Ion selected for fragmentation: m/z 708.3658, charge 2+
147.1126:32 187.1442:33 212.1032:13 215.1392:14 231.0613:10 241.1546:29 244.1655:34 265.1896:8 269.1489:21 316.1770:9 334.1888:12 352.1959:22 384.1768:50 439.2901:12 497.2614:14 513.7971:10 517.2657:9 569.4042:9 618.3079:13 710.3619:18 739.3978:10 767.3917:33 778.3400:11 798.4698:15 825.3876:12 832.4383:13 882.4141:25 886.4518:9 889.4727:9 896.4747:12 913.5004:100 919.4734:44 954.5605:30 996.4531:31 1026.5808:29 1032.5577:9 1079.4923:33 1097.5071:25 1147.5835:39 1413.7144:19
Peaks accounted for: 147.1126: y1, 241.1546: a2, 244.1655: y2, 269.1489: b2, 384.1768: b3, 497.2614: b4, 517.2657: y5, 618.3079: y6, 832.4383: y8, 919.4734: y9, 1032.5577: y10, 1147.5835: y11
Matches:
- (+26)-LEDLSTITSADPK (likely, 80%)
Measured neutral mass: 1414.717 Da

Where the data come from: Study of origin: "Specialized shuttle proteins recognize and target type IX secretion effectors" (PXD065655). Sampled organism(s): Flavobacterium johnsoniae. Experimental condition: strain: CJ1827 (streptomycin-resistant derivative of ATCC 17061); material: cell lysate; medium: Casitone Yeast Extract (CYE); extract: anti-GFP co-immunoprecipitation after DSSO cross-linking. The protein sample was treated with trypsin for digestion. Data were collected on Q Exactive Plus. Charge deconvolution was applied to those fragments whose charge was readable.